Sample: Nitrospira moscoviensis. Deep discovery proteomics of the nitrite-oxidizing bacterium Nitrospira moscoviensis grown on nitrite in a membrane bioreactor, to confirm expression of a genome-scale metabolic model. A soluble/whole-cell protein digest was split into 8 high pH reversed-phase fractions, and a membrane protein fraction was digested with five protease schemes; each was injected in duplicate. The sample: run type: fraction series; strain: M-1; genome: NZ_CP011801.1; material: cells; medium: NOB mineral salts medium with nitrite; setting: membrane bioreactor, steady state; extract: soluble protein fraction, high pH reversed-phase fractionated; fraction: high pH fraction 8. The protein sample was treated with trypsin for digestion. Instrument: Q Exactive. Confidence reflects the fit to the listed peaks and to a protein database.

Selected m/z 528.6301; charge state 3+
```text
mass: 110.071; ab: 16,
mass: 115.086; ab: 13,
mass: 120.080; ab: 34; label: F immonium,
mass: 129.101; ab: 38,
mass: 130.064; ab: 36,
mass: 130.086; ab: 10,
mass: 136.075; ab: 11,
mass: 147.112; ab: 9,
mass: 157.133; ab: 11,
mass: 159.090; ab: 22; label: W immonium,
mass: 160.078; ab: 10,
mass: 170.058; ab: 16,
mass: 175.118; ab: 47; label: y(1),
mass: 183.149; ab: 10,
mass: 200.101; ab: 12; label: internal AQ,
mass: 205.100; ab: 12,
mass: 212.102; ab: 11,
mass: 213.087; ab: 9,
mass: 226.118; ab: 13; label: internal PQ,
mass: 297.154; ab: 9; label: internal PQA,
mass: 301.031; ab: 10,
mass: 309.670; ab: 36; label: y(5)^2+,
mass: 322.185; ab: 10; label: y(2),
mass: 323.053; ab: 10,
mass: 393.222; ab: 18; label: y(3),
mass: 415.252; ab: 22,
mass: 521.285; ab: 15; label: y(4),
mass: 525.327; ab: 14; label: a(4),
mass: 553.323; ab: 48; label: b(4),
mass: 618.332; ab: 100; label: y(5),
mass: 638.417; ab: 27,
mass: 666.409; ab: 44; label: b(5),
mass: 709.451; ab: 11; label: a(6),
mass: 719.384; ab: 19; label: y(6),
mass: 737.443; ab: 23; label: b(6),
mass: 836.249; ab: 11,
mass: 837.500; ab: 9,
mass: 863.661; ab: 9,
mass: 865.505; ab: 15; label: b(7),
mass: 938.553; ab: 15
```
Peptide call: RPLWLAQTPQAFR - 0.99
PTMs: none
Bonds covered: 9 of 12
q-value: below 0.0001
Taxon: Nitrospira moscoviensis
Order taken from the database: R1-W4